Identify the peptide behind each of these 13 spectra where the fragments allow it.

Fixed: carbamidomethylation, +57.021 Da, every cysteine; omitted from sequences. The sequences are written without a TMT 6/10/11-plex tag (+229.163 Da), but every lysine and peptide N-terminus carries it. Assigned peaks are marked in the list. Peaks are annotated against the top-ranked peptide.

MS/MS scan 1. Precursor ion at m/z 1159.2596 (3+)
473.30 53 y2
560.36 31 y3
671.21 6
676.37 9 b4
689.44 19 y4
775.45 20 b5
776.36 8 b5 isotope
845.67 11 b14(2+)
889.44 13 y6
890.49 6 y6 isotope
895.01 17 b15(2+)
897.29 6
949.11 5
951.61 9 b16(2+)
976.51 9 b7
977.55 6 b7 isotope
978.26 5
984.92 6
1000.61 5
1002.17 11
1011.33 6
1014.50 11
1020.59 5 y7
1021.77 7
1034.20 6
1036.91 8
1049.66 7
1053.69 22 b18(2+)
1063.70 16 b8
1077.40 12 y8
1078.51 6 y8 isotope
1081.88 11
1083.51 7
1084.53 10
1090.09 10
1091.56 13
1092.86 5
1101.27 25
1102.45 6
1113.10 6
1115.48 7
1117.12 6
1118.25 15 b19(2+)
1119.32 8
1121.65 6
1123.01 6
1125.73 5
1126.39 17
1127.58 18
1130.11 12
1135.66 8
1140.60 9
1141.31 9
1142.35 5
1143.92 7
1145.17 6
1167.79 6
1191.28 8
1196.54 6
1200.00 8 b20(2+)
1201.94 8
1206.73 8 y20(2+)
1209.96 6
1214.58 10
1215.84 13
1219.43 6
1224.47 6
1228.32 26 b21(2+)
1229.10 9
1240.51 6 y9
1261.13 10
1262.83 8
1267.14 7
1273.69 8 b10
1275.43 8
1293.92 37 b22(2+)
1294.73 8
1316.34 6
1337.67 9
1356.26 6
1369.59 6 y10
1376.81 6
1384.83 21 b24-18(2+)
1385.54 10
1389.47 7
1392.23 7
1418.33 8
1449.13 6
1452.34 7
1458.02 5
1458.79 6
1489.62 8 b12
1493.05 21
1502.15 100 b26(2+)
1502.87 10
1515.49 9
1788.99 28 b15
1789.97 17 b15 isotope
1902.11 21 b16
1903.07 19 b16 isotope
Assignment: GFLEVSNSPLSEEAVLGFEYGMSIESPK isolated at M+1
P(correct): 0.99
Cleavages seen: 17 of 27

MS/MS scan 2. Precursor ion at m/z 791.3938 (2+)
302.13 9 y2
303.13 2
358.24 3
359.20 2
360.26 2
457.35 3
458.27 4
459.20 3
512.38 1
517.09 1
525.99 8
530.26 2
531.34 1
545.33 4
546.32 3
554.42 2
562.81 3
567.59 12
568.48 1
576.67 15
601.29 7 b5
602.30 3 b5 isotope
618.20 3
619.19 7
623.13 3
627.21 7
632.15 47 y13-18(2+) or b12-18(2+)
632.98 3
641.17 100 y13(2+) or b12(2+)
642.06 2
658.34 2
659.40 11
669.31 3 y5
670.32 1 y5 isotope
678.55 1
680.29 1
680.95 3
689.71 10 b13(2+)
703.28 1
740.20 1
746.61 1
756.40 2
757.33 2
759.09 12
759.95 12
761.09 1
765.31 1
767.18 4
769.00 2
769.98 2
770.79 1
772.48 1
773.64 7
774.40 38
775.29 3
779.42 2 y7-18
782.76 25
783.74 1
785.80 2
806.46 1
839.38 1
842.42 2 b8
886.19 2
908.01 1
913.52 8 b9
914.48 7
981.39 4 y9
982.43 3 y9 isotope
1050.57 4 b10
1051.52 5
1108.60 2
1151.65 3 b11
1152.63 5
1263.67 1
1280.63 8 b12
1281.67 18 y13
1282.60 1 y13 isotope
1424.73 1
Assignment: AAGTAPSGAHTEPW
P(correct): 0.99
Cleavages seen: 8 of 13

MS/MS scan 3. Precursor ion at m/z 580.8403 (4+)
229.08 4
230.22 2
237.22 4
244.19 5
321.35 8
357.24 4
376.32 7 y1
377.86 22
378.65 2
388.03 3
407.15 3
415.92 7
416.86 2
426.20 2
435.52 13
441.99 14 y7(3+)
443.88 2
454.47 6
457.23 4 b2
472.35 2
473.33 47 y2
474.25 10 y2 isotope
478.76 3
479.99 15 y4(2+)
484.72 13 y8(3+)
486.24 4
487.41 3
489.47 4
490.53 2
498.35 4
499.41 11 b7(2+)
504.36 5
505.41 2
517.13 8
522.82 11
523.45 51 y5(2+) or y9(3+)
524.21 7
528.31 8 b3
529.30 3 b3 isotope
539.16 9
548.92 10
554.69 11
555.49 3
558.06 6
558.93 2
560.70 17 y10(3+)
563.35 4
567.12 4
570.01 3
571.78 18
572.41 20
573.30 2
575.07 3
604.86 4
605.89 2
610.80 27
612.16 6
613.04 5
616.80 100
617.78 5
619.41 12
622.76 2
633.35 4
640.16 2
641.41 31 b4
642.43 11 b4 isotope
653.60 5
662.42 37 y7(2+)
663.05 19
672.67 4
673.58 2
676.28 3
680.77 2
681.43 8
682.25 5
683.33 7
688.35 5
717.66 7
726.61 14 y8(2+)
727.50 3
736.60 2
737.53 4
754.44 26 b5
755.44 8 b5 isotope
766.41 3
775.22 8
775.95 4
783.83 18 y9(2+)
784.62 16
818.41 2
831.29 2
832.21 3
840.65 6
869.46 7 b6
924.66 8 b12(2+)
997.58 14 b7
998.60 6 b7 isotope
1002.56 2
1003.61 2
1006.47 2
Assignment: VQALLDQYN[Deamidated]SQKPK
P(correct): 0.90
Other possibilities: VQALLDQYNSQ[Deamidated]KPK (prob. 0.10)
Cleavages seen: 9 of 13

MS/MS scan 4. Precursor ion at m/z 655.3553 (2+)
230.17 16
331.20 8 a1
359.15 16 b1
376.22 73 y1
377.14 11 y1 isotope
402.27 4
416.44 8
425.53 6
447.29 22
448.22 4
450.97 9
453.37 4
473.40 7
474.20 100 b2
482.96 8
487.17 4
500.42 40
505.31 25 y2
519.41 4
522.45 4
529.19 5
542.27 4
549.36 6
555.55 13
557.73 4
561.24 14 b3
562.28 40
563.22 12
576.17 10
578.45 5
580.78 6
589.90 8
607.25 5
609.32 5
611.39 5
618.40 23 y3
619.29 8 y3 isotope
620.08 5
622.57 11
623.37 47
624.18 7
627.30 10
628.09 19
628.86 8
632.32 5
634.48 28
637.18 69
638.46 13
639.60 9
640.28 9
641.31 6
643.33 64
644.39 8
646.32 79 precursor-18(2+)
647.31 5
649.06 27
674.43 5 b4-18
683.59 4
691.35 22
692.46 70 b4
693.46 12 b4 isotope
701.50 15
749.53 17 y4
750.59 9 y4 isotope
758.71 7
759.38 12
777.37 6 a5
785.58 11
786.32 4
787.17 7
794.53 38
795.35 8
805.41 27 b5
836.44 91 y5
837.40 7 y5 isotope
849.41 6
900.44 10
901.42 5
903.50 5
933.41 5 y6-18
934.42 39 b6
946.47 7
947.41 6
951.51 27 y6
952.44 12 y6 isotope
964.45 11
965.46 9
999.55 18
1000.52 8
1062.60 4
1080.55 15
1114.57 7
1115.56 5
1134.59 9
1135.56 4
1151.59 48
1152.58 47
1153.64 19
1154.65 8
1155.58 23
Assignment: EDSMIEK
P(correct): 0.99
Cleavages seen: 6 of 6

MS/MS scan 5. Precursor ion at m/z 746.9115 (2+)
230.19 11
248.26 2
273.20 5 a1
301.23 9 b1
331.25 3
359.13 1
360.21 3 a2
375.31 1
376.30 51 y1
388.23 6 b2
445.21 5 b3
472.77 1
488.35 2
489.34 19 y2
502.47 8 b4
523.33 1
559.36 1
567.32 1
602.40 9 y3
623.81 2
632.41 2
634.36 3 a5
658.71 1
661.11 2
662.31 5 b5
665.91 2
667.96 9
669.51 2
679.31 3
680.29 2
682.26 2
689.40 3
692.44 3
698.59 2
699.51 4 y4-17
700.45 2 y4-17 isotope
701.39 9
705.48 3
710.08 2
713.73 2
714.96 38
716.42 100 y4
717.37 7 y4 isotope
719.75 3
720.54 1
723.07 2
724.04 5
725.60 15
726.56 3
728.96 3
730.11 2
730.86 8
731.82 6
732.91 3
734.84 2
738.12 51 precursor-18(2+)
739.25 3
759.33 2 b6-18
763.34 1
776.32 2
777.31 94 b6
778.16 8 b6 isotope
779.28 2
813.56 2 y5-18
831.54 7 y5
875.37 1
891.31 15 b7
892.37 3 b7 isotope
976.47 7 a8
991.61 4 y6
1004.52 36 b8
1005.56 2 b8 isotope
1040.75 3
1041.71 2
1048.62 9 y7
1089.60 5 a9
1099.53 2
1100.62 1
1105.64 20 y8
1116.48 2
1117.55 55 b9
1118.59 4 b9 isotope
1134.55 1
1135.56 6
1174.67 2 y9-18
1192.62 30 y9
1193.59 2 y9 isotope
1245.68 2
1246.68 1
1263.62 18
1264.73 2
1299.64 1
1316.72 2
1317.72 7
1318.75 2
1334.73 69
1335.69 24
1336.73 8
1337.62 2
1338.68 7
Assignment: ASGGCDNLIK
P(correct): 0.99
Cleavages seen: 9 of 9

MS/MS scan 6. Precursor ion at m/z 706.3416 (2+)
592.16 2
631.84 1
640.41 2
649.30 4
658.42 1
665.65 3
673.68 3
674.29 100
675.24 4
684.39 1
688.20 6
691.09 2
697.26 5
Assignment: not identified

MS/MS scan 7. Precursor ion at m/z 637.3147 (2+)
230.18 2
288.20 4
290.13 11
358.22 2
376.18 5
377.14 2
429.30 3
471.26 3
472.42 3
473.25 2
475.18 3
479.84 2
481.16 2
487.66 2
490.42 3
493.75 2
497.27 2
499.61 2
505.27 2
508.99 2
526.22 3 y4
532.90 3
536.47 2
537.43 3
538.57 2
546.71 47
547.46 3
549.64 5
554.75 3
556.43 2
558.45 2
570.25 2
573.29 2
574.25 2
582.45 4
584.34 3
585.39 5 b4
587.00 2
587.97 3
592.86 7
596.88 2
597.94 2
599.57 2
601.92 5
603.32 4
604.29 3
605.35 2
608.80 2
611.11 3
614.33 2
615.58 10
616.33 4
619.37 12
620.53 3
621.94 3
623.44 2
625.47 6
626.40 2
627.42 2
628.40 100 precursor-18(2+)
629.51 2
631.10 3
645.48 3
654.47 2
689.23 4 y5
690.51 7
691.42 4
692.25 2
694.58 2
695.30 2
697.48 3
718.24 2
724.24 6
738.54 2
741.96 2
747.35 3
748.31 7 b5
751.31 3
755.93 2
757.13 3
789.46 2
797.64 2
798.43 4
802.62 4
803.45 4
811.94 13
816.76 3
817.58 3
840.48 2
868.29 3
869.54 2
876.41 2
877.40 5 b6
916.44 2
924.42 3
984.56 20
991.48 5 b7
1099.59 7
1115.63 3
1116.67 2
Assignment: GNALYENTY
P(correct): 0.60
Other possibilities: something unlisted (prob. 0.40)

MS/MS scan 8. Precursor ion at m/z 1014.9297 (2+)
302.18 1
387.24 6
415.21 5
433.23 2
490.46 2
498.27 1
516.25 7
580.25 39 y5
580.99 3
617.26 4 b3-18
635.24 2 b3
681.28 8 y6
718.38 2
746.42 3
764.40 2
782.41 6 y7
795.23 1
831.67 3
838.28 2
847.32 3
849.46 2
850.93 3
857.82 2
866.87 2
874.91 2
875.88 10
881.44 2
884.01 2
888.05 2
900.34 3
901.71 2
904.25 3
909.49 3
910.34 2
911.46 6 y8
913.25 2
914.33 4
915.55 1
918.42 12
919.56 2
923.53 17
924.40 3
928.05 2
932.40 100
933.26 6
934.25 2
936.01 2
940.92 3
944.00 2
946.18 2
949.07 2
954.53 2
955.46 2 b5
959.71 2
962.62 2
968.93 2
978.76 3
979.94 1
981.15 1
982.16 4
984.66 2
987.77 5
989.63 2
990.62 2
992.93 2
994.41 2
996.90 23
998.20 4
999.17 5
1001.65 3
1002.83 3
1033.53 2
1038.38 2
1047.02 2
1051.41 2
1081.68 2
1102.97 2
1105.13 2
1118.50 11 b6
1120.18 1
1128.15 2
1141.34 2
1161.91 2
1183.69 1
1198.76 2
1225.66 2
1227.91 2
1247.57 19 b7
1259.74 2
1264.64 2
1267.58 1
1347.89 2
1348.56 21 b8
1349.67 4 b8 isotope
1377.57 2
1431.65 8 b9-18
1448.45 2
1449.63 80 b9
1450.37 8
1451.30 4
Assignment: FEECCYETTPM[Oxidation]GIF
P(correct): 0.99
Cleavages seen: 6 of 13

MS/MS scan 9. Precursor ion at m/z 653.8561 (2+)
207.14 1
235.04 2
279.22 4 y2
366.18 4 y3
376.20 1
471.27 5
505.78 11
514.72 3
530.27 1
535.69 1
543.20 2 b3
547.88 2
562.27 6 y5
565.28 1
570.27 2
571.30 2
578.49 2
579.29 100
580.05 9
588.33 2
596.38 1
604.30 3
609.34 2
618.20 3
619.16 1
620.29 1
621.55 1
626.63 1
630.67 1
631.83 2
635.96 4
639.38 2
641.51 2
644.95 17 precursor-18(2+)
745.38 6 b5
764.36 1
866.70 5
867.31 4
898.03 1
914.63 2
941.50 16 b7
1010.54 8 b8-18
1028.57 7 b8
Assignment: EAIDSPVSFL
P(correct): 0.75
Other possibilities: something unlisted (prob. 0.25)

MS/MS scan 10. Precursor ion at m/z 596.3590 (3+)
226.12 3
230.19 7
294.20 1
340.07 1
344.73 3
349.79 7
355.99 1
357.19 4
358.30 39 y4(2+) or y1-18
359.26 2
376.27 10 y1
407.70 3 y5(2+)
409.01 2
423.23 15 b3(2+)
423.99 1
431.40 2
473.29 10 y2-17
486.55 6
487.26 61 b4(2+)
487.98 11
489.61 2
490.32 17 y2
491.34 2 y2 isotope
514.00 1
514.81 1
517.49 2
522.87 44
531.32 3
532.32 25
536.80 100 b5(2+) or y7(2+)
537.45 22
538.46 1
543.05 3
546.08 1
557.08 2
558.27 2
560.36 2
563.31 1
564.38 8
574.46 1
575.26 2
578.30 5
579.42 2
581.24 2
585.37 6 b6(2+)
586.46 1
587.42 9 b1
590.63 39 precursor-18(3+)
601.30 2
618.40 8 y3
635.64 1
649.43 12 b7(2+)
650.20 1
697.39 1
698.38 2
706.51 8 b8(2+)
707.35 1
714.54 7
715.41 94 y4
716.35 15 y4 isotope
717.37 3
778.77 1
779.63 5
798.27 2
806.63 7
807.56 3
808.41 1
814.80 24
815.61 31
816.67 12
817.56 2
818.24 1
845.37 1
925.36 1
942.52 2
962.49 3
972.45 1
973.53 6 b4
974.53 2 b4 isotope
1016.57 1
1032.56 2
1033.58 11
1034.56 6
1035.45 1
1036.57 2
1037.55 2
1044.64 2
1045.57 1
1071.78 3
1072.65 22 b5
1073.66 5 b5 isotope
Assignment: KEEQVPQNK
P(correct): 0.99
Cleavages seen: 7 of 8

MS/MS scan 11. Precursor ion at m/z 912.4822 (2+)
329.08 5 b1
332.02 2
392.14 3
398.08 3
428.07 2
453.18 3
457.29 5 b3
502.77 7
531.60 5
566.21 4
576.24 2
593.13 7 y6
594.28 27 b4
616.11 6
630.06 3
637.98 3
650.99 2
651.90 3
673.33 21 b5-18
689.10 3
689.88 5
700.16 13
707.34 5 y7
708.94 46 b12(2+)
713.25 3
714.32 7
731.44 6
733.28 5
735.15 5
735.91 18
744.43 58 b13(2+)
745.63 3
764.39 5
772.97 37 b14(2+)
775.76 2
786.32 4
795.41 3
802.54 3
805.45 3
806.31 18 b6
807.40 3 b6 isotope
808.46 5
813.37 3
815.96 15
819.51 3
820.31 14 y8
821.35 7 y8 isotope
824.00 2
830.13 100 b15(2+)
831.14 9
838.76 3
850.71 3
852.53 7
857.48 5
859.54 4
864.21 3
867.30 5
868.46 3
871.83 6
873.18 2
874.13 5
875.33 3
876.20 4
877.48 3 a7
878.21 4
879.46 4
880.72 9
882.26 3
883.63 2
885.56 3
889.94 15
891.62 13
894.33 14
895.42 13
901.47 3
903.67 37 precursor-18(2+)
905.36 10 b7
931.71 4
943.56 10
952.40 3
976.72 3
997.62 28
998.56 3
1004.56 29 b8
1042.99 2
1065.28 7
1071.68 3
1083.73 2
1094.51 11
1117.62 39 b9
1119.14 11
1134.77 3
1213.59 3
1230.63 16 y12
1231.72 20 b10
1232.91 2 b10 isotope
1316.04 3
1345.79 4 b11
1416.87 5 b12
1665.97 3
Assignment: VAGHPDVVINNAAGNF
P(correct): 0.99
Cleavages seen: 13 of 15

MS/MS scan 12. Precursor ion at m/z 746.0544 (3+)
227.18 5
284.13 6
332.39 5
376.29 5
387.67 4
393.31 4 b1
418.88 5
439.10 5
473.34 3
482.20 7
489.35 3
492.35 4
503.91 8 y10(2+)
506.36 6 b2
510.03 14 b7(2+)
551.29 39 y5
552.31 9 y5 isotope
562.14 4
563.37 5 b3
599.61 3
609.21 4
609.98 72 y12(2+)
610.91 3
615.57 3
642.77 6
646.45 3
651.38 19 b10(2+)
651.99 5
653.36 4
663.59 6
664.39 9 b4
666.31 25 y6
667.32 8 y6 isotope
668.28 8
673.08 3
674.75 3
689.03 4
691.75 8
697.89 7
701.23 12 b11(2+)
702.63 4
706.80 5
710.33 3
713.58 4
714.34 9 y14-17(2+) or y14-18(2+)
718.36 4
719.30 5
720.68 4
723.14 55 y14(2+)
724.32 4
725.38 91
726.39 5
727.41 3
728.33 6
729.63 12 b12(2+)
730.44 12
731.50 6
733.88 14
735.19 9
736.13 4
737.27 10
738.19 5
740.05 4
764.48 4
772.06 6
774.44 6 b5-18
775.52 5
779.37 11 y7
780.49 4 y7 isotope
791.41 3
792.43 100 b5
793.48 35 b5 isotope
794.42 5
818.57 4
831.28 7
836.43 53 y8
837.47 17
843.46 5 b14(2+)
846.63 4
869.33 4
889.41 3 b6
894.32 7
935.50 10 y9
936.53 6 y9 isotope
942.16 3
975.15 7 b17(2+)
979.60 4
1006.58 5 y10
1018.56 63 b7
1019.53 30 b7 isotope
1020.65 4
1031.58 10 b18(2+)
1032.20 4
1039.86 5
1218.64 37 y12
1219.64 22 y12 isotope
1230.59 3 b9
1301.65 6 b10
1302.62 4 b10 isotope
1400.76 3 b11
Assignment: YLGTQPEPDAVGLDS[Dehydrated]GHIR
P(correct): 0.85
Other possibilities: something unlisted (prob. 0.15)
Cleavages seen: 15 of 18

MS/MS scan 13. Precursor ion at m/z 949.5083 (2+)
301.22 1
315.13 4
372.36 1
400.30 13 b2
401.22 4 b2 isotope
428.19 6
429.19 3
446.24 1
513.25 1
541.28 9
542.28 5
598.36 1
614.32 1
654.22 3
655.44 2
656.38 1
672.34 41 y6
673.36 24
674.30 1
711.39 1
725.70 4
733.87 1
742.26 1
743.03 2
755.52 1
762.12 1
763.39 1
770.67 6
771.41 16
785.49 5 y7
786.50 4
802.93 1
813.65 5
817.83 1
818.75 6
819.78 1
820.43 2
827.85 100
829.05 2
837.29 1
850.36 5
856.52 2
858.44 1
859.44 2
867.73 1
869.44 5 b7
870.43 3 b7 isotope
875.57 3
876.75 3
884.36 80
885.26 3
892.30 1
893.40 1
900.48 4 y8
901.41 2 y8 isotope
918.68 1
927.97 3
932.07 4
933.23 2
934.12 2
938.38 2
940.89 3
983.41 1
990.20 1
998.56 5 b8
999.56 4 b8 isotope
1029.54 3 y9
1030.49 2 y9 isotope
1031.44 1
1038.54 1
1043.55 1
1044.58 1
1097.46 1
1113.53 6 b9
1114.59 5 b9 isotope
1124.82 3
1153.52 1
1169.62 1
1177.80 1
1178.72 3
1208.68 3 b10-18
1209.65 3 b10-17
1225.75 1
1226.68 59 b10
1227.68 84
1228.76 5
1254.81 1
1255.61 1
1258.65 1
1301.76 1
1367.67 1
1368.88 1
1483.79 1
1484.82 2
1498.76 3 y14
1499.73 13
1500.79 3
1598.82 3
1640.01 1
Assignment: AVPTGDVEDLPCGLLL
P(correct): 0.99
Cleavages seen: 5 of 15

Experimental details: Species sampled: Rattus norvegicus. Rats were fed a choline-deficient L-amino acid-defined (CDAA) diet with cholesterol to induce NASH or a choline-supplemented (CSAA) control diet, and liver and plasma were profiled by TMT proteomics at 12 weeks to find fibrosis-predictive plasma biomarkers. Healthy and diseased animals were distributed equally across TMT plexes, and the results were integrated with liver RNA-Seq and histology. Experimental condition: strain: Han Wistar (RjHan:WI); time: 12 weeks on diet; diet: CDAA and CSAA animals mixed in one TMT plex. Enzyme used for proteolysis: trypsin. For these measurements the instrument was Orbitrap Fusion Lumos and fragmentation was done by CID. Fragment m/z values are accurate only to about 0.5.